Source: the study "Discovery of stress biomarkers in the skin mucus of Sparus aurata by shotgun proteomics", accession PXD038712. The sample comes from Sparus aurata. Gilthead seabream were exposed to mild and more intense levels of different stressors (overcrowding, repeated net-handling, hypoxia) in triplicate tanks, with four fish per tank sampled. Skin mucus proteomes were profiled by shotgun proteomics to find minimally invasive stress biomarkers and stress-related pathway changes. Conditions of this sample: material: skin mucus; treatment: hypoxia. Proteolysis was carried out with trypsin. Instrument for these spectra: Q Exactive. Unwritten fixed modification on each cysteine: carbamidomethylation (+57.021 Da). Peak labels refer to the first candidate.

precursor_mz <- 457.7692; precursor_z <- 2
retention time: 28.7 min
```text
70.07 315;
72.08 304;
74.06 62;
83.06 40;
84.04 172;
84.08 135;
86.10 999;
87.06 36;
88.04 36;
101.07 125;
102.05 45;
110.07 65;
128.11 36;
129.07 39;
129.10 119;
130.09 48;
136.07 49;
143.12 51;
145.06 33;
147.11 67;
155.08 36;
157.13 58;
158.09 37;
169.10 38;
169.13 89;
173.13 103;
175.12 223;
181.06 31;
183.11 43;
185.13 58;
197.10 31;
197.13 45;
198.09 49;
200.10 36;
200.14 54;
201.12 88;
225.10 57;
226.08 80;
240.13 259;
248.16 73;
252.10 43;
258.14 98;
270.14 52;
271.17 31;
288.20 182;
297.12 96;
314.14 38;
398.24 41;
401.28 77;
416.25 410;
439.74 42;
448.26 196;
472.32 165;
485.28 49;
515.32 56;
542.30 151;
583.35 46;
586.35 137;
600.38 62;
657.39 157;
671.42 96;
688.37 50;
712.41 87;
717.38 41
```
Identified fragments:
* 147.11 = y1+ +K
* 248.16 = y2+ +T
* 416.25 = y4+ +PA
* 515.32 = y5+ +V
* 586.35 = y6+ +A
* 657.39 = y7+ +A
* 145.06 = b2+ +GS
* 258.14 = b3+ +L
* 129.10 = y1-H2O+
* 130.09 = y1-NH3+
* 398.24 = y4-H2O+
* 240.13 = b3-H2O+
* 157.13 = internal LA-CO
* 169.10 = internal PA
* 169.13 = internal VP-CO
* 173.13 = internal SL-CO
* 183.11 = internal SL-H2O
* 185.13 = internal LA
* 197.13 = internal VP
* 201.12 = internal SL
* 270.14 = internal PAT
* 70.07 = imm. P
* 72.08 = imm. V
* 74.06 = imm. T
* 84.08 = imm. K-NH3
* 86.10 = imm. L/I
Peptide matches:
- GSLAAVPATK	very high
Elemental formula: C40H71N11O13; Calculated monoisotopic mass: 913.5233 Da; Explained intensity: 58%; From protein: acetyl-CoA C-acetyltransferase (ACAT1, A0A671W2S9); Protein positions: 50-59; Protein's organism: Sparus aurata; Residues the ladder does not order: G1-S2, P7-A8